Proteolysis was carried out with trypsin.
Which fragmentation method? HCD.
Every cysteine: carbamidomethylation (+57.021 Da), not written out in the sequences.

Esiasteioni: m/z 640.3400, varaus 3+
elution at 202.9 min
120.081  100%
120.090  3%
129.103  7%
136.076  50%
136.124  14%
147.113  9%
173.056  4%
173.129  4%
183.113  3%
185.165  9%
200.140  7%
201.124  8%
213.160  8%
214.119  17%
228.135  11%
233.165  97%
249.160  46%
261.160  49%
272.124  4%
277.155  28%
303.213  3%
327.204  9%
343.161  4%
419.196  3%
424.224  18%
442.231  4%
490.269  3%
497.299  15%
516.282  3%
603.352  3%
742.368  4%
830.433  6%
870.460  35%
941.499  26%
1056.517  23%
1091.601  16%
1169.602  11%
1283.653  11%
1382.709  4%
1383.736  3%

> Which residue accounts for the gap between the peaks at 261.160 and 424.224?
The distance between the peaks is 163.064, which fits the residue mass of tyrosine (Y), 163.063.

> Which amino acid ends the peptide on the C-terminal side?
Lysine (K)

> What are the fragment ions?
y1 +K at 147.113; y2 +R at 303.213; y4 +GH at 497.299; y7 +PFE at 870.460; y8 +A at 941.499; y9 +D at 1056.517; y10 +L at 1169.602; y11 +N at 1283.653; y12 +V at 1382.709; b2 +FL at 261.160; b3 +Y at 424.224; y1-18 at 129.103; a2 at 233.165; internal IV-28 at 185.165; internal NL-28 at 200.140; internal IV at 213.160; internal VN at 214.119; internal NL at 228.135; internal LY-28 at 249.160; internal LY at 277.155; internal IVN at 327.204; internal NLD at 343.161; internal VNLD at 442.231; internal YIVN at 490.269; F immonium at 120.081; Y immonium at 136.076

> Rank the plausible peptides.
FLYIVNLDAPFEGHRK
Probability correct: 90%

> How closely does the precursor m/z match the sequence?
A theoretical m/z of 640.3440 puts the error at -6.2 ppm.

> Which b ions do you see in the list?
b2 and b3.